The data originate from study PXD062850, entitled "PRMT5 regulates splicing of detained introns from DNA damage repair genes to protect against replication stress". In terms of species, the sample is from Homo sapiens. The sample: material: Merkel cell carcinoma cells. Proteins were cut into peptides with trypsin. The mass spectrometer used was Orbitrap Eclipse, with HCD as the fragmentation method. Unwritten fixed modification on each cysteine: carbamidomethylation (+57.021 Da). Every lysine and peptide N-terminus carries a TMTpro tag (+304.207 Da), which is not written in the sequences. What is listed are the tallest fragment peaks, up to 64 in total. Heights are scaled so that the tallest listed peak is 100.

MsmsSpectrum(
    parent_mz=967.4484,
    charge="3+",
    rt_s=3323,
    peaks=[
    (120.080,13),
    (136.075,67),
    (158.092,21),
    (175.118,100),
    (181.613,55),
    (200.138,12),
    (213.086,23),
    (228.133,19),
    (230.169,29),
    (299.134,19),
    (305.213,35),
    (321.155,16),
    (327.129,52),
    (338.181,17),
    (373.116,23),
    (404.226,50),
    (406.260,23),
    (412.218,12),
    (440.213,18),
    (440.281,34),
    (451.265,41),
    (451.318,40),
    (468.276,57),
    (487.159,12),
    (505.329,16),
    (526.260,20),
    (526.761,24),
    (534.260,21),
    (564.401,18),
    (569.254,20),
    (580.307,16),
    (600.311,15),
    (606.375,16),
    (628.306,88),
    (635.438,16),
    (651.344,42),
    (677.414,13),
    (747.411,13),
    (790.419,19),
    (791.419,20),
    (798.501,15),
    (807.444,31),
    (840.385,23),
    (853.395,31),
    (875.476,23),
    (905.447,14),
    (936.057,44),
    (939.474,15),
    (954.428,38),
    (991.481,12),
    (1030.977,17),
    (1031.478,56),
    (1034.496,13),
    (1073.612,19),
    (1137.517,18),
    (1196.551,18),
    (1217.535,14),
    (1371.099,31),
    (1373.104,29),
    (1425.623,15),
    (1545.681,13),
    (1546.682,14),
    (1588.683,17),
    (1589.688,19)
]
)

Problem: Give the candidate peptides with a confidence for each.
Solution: YCPDNLEVYFEDEDRAELYR (high)

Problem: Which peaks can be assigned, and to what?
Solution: y1 175.118 | y2 338.181 | y3 451.265 | y4 580.307 | y5 651.344 | y6 807.444 | y6^2+ 404.226 | y8^2+ 526.260 | y16^2+ 1030.977 | b1 468.276 | b2 628.306 | b4 840.385 | b5 954.428 | b7 1196.551 | y1-NH3 158.092 | y2-NH3 321.155 | y6-NH3 790.419 | y7-NH3 905.447 | y8-NH3 1034.496 | y11-NH3 1425.623 | y12-NH3 1588.683 | a1 440.281 | a2 600.311 | internal NL-CO 200.138 | internal PD 213.086 | internal NL 228.133 | internal PDN 327.129 | internal CPD 373.116 | internal PDNL 440.213 | internal CPDN 487.159 | internal PDNLE 569.254 | F immonium 120.080 | Y immonium 136.075 | intact tag 305.213 | y8^2+ M+1 526.761 | y12-NH3 M+1 1589.688

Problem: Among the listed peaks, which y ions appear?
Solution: y1, y2, y3, y4, y5, y6, y8 and y16.

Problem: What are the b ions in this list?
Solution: b1, b2, b4, b5 and b7.

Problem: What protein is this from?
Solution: Tetratricopeptide repeat protein 4 (TTC4, O95801), residues 320 to 339.

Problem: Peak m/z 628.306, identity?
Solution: The ion observed at m/z 628.306 is b2. It represents the first 2 residues (YC), charge 1+.